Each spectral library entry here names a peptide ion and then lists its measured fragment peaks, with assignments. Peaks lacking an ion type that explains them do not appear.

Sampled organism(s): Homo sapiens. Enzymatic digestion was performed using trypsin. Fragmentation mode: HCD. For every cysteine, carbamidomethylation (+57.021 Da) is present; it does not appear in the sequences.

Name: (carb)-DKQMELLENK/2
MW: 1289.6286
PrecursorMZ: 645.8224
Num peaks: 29
101.072 7 imm(Q)
101.108 2 imm(K)
102.056 9 imm(E)
129.103 100 y1-H2O
130.087 11 y1-NH3
147.113 18 y1
244.129 17 y2-NH3
261.156 25 y2
269.124 4 b2-H2O
270.109 3 b2-NH3
287.136 5 b2
356.217 1 internal ELL
372.188 14 y3-H2O
374.175 6 internal MEL
389.149 3 internal QME
390.200 8 y3
397.181 6 b3-H2O
398.168 3 b3-NH3
415.194 4 b3
503.287 7 y4
558.294 1 y9-NH3 2+
566.804 2 y9 2+
675.270 1 b5
745.413 7 y6
876.450 13 y7
986.485 3 y8-H2O
987.485 5 y8-NH3
988.489 6 y8-NH3 isotope
1004.509 5 y8
Match probability: 0.99

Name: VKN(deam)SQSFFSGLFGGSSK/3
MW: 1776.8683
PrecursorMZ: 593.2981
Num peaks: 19
101.071 7 imm(Q)
120.081 100 imm(F)
129.102 42 y1-H2O
130.087 12 y1-NH3
147.113 19 y1
211.144 4 b2-NH3
234.144 5 y2
240.134 2 internal SGL-H2O
258.144 4 internal SGL
326.172 2 b3-NH3
343.197 2 b3
378.197 5 y4
435.220 19 y5
582.288 22 y6
695.363 5 y7
752.383 12 y8
792.381 5 b7
839.416 16 y9
986.487 5 y10
Match probability: 0.95